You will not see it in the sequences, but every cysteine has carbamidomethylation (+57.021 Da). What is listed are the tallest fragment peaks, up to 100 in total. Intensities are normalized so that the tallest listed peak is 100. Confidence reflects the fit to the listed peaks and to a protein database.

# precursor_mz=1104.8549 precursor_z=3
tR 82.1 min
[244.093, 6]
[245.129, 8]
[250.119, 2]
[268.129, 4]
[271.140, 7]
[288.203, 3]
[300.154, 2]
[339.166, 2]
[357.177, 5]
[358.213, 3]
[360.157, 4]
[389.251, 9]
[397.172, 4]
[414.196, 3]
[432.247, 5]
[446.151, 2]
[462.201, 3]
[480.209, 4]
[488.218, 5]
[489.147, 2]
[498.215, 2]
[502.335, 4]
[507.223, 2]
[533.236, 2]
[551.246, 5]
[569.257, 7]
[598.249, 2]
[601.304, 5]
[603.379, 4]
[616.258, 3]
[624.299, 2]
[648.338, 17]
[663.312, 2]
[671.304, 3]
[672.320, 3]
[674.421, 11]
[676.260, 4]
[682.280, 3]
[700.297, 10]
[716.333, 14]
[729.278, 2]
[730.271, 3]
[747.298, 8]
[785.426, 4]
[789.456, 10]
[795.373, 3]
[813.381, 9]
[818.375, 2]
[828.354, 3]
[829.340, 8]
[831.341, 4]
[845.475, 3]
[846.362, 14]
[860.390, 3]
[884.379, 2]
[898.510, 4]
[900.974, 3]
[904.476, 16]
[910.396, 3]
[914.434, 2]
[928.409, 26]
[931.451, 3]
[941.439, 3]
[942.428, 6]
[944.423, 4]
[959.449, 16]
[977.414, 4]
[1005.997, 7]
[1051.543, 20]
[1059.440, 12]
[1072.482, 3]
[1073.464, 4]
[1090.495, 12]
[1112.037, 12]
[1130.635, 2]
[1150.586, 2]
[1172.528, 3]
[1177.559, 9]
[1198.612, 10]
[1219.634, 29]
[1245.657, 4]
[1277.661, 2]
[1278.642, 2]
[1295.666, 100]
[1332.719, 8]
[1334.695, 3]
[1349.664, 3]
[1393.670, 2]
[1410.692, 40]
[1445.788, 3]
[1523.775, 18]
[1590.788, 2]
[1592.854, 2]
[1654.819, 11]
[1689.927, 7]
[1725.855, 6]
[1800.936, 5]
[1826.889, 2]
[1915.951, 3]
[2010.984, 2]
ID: GINESDMVLMPDPSTAMLDPFFDDATLTLR
Estimated probability: 0.99
Competing matches: nothing close
Modifications: none
Chemical formula: C144H226N34O49S3
Precursor mass error: +0.9 ppm
Intensity explained: 64%
Stretches of unproven order: G1-E4, S5-D6, P11-D12, P13-S14, L29-R30
Ion assignments:
288.203,y2 +LR
389.251,y3 +T
502.335,y4 +L
603.379,y5 +T
674.421,y6 +A
904.476,y8 +DD
1051.543,y9 +F
1198.612,y10 +F
1295.666,y11 +P
648.338,y11^2
1410.692,y12 +D
1523.775,y13 +L
1654.819,y14 +M
1725.855,y15 +A
1826.889,y16 +T
2010.984,y18 +PS
1005.997,y18^2
1112.037,y20^2 +PD
1177.559,y21^2 +M
414.196,b4
616.258,b6 +SD
747.298,b7 +M
846.362,b8 +V
959.449,b9 +L
1090.495,b10 +M
1277.661,y11-18
1278.642,y11-17
1393.670,y12-17
268.129,b3-17
397.172,b4-17
598.249,b6-18
730.271,b7-17
828.354,b8-18
829.340,b8-17
941.439,b9-18
942.428,b9-17
1072.482,b10-18
1073.464,b10-17
818.375,a8
931.451,a9
244.093,NE internal
245.129,LM internal
339.166,INE-18 internal
357.177,INE internal
360.157,MLD internal
446.151,NESD internal
488.218,PSTAM internal
498.215,PDPST internal
507.223,DPFF internal
569.257,PDPSTA internal
601.304,PSTAML internal

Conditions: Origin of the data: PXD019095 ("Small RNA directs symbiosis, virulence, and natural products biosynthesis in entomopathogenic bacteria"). The sample material stems from Photorhabdus laumondii. Proteolytic enzyme: trypsin. The measurements were made on Q Exactive.